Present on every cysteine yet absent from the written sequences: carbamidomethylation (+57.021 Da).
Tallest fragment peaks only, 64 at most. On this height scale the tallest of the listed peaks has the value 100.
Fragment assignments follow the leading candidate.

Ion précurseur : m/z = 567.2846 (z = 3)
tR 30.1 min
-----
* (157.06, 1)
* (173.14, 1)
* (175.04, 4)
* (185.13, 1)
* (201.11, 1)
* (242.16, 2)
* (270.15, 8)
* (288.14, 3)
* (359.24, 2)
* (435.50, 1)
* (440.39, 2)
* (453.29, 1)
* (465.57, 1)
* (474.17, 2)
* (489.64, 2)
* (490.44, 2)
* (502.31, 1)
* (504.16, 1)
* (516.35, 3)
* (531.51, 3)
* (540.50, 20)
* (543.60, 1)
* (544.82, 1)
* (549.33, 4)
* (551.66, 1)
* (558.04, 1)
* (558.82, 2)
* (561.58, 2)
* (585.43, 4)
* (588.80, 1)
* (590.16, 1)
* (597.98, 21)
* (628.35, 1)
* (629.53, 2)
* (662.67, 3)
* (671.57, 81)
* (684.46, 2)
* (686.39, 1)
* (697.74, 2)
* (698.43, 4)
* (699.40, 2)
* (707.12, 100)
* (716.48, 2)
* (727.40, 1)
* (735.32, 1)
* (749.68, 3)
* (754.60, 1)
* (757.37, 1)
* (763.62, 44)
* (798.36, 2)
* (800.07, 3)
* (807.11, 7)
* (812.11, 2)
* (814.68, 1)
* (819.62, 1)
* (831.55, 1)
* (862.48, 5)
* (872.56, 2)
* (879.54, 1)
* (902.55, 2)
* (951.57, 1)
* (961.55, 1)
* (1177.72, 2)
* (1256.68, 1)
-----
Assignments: [(270.15, "b3-H2O"), (288.14, "b3"), (359.24, "b4"), (440.39, "y7 2+"), (516.35, "y4"), (531.51, "y9-H2O 2+"), (540.50, "y9 2+"), (597.98, "y10 2+"), (671.57, "y11 2+"), (707.12, "y12 2+"), (763.62, "y13 2+ or b14 2+"), (807.11, "y14 2+"), (862.48, "y7-NH3")]
Potential peptides:
1. SSLAFDTVYAEGQRR | 0.99
Molecular formula: C73H114N22O25
Monoisotopic mass: 1698.8325 Da
Bonds covered: 7 of 14
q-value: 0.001
Precursor neutral mass: 1698.832 Da
Order not fixed by the main ion series: S2-L3, T7-V8, Y9-E11, G12-R15

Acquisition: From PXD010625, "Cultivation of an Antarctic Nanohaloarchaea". Sample details: run type: fraction series; organism: Candidatus Nanohaloarchaeum antarcticus with Halorubrum lacusprofundi (enrichment co-culture); material: cells (whole cell protein extract); extract: SDS-PAGE gel slice, in-gel trypsin digest; fraction: gel slice 175-315 kDa. The sample was digested using trypsin. Measurements were performed with Orbitrap Fusion Lumos as the instrument. Expect fragment mass errors of up to 0.5 m/z.